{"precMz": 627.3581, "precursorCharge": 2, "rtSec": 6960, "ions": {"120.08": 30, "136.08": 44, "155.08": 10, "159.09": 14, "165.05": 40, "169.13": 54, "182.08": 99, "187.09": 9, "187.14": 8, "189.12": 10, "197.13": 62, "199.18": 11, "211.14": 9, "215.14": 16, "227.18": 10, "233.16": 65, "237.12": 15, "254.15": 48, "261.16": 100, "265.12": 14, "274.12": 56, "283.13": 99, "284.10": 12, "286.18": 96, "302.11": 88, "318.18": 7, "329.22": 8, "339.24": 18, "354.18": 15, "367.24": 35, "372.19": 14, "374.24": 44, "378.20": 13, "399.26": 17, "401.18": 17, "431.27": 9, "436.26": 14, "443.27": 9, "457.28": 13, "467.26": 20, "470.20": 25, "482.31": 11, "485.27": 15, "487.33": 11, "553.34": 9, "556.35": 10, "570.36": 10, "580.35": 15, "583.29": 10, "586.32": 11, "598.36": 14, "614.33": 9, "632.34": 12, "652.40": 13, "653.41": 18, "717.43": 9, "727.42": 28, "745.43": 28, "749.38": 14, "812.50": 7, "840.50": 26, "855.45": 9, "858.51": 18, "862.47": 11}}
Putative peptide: FLILGGGSLLTY
Confidence: 99%
Other candidates: none
Elemental formula: C61H96N12O16; Theoretical neutral mass: 1252.7067 Da; Explained intensity: 40%; Bond coverage: 7 of 11; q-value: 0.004; Neutral mass: 1252.702 Da; Termini: one end was not made by the enzyme; Order not shown by the fragments: F1-L2, G5-S8
Peak identities: immonium F 120.08, immonium Y 136.08, y1 182.08, a2 233.16, b2 261.16, y2-H2O 265.12, y2 283.13, b3 374.24, y3-H2O 378.20, b4 487.33, a8 717.43, b8-H2O 727.42, b8 745.43, y8-H2O 749.38, b9-H2O 840.50, b9 858.51, y9-H2O 862.47

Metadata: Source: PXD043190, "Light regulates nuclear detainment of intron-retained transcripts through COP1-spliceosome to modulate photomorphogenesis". Sample species: Arabidopsis thaliana. The peptides result from digestion with trypsin. The mass spectrometer used was Orbitrap Fusion, with HCD as the fragmentation method.